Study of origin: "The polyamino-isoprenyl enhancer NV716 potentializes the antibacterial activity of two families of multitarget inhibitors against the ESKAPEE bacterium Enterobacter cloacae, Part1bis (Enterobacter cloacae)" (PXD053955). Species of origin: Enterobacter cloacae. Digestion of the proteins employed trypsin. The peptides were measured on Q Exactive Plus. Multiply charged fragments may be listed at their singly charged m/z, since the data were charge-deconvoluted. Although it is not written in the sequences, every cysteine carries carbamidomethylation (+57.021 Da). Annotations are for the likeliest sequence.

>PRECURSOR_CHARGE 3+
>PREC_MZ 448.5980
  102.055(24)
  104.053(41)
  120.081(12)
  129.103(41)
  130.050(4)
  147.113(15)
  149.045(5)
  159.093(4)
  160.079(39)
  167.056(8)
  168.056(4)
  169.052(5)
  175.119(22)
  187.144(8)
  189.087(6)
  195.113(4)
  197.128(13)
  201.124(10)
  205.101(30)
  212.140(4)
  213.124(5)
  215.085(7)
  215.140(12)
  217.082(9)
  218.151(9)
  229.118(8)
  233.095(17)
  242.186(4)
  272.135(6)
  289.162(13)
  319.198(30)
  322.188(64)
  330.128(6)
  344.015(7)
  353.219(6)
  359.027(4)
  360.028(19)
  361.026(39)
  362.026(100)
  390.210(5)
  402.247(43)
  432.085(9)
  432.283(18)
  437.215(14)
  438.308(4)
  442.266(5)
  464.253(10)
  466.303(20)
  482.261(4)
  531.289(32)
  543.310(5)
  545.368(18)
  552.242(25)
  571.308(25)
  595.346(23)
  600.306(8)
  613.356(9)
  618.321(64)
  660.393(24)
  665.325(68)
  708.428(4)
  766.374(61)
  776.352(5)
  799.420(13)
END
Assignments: {"147.11": "y1 +K", "218.15": "y2 +A", "319.20": "y3 +T", "432.28": "y4 +I", "545.37": "y5 +L", "660.39": "y6 +D", "242.19": "b2 +KI", "442.27": "b4 +AE", "571.31": "b5 +E", "799.42": "b7 +LD", "129.10": "y1-H2O", "201.12": "y2-NH3", "322.19": "y6-NH3++", "213.12": "b4-NH3++", "543.31": "a5", "330.13": "int AEE", "102.06": "immonium E"}
Best match: KIAEELDLITAK - firm, 99%
Modifications: none; Chemical formula: C60H106N14O20; Monoisotopic mass: 1342.7708 Da; Precursor error: +1.0 ppm; Share of listed intensity explained: 27%; Species: Enterobacter cloacae; Order not fixed by the main ion series: K1-I2, A3-E4